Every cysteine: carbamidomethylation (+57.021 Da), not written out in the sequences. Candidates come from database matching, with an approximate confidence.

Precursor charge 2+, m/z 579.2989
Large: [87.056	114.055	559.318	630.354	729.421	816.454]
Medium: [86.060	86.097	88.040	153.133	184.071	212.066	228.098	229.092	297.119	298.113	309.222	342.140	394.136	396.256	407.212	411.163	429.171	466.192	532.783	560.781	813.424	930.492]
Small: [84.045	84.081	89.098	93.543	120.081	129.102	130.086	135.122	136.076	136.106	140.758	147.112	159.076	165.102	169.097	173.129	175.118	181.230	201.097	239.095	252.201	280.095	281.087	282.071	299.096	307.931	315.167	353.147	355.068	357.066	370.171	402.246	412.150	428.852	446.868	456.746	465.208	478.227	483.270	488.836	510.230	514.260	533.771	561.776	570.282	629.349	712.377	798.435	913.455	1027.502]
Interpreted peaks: 147.11 y1 | 712.38 y6 | 456.75 y8(2+) | 159.08 b2 | 559.32 b6 | 630.35 b7 | 129.10 y1-H2O | 130.09 y1-NH3 | 228.10 b3-H2O | 570.28 parent-H2O(2+) | 84.08 imm. K-NH3 | 86.10 imm. L/I | 136.08 imm. Y
Interpretation: SASTVIAYAM[+15.9949]K
Probability correct: 40%
Close rivals: SASVTIAYAM[+15.9949]K - 5%
Two adjacent residues could be the other way round.
Measured neutral mass: 1156.583 Da

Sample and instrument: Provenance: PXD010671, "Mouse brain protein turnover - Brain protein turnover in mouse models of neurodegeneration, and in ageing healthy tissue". Taxon: Mus musculus. The sample: medium: heavy lysine (13C6-lysine) diet. Proteolytic enzyme: trypsin. These are HCD spectra acquired on Q Exactive.